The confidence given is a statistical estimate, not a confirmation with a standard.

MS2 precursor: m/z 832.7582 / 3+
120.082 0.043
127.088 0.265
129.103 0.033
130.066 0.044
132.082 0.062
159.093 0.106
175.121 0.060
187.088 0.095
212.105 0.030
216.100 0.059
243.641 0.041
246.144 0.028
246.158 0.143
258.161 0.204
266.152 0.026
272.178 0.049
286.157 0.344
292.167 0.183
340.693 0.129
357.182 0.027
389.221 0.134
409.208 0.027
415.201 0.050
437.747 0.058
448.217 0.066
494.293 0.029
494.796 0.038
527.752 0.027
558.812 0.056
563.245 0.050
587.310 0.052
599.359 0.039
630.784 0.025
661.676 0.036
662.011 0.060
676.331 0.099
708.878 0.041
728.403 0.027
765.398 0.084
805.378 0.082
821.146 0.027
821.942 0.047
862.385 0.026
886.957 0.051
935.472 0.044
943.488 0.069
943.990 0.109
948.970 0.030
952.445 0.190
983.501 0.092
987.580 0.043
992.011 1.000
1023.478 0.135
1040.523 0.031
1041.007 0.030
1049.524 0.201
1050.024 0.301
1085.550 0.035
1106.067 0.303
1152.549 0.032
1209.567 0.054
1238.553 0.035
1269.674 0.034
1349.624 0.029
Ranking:
1) VWLDPNEINEIANTNSRQNIR [fairly confident]
Modified residues: none; Molecular formula: C106H170N34O36; Precursor mass error: +0.4 ppm; Bond coverage: 8 of 20; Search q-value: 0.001; Protein match: Ribosomal protein L19 (LOC113496638, A0A7E5VTX2); Observed mass: 2495.253 Da; Order not shown by the fragments: V1-W2, N6-E7, N9-I11, A12-I20
Labelled peaks: 175.121 = y1+ +R; 587.310 = y10++; 765.398 = y13++ +NEI; 821.942 = y14++ +I; 943.488 = y16++ +NE; 992.011 = y17++ +P; 1049.524 = y18++ +D; 1106.067 = y19++ +L; 286.157 = b2+ +VW; 1085.550 = y9-NH3+; 1269.674 = y11-NH3+; 983.501 = y17-NH3++; 1040.523 = y18-H2O++; 1041.007 = y18-NH3++; 258.161 = a2+; 212.105 = int(PN); 216.100 = int(NT); 357.182 = int(NEI); 415.201 = int(WLD); 159.093 = Imm-W; 943.990 = y16++ M+1; 1050.024 = y18++ M+1

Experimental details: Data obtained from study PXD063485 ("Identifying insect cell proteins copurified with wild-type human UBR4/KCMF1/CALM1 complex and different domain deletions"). Origin (species): Trichoplusia ni. Sample details: strain: High Five cells; material: purified recombinant human UBR4/KCMF1/CALM1 complex with copurified insect proteins; extract: HisTrap affinity and size-exclusion purification. Peptides were produced with trypsin as the protease. Recorded with HCD fragmentation (instrument: Orbitrap Exploris 480).